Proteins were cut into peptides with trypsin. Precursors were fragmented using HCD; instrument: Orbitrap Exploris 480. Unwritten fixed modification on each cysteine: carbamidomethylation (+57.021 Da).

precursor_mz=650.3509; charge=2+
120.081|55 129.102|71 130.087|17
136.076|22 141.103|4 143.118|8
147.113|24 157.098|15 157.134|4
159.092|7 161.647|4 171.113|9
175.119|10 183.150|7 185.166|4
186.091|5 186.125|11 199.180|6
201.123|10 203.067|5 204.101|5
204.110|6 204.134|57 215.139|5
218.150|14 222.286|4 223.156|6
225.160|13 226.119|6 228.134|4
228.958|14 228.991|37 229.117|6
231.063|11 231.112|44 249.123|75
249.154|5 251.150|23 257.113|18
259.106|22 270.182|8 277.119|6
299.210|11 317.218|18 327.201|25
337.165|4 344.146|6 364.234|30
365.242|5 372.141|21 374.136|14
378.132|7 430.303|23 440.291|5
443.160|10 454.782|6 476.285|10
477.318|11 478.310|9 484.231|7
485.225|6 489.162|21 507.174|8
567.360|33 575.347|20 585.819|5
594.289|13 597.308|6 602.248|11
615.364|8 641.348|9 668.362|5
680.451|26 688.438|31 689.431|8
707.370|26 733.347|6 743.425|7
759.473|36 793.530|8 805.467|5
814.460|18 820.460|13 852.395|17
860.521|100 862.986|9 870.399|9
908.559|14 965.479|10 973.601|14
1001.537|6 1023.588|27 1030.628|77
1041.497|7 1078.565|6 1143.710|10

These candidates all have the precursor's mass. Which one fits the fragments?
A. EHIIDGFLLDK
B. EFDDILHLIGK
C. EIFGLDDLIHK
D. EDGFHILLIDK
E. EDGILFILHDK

B, sequence EFDDILHLIGK. Looking at matched b and y ions, we get 2 for A, 14 for B, 2 for C, 2 for D and 2 for E.

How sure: 99%
Peak labels:
- 120.081: imm F
- 129.102: y1-H2O
- 130.087: y1-NH3
- 147.113: y1
- 186.125: y2-H2O
- 204.134: y2
- 249.123: a2
- 259.106: b2-H2O
- 277.119: b2
- 299.210: y3-H2O
- 317.218: y3
- 344.146: internal DDI
- 364.234: internal ILH
- 374.136: b3-H2O
- 378.132: internal FDD
- 430.303: y4
- 454.782: y8 2+
- 477.318: internal ILHL
- 489.162: b4-H2O
- 507.174: b4
- 567.360: y5
- 602.248: b5-H2O
- 641.348: prec-H2O 2+
- 680.451: y6
- 733.347: b6
- 793.530: y7
- 852.395: b7-H2O
- 870.399: b7
- 908.559: y8
- 965.479: b8-H2O
- 1023.588: y9
- 1078.565: b9-H2O